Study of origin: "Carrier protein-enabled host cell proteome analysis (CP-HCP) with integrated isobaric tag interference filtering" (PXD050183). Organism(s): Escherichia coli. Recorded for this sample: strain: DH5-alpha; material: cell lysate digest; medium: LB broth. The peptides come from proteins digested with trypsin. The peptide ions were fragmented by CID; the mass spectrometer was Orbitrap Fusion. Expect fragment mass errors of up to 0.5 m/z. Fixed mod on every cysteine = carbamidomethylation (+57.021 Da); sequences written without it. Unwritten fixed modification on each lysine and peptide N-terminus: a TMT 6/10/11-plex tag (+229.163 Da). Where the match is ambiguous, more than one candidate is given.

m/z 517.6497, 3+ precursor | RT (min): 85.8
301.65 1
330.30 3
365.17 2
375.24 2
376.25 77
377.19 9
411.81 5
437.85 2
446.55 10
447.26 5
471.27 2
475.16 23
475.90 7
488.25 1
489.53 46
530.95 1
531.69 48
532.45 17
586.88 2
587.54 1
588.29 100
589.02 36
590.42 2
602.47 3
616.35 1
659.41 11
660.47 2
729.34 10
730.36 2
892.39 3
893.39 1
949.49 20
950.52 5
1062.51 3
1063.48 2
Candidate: DAEALYGLLK
Confidence: very strong, 99%
Molecular formula: C66[13C]8H121N13[15N]2O20; Precursor error: +9.7 ppm; Backbone bonds with an ion: 5 of 9; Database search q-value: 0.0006; Protein: Signal recognition particle receptor FtsY (ftsY, P10121); Protein positions: 263-272; Measured neutral mass: 1549.927 Da
Assigned peaks: 376.25 y1; 489.53 y2; 602.47 y3; 659.41 y4; 330.30 y4²⁺; 411.81 y5²⁺; 729.34 b5; 892.39 b6; 446.55 b6²⁺; 949.49 b7; 475.16 b7²⁺; 1062.51 b8; 531.69 b8²⁺; 588.29 b9²⁺; 471.27 y2-H2O; 437.85 b6-H2O²⁺; 377.19 y1 M+1; 660.47 y4 M+1; 730.36 b5 M+1; 893.39 b6 M+1; 950.52 b7 M+1; 1063.48 b8 M+1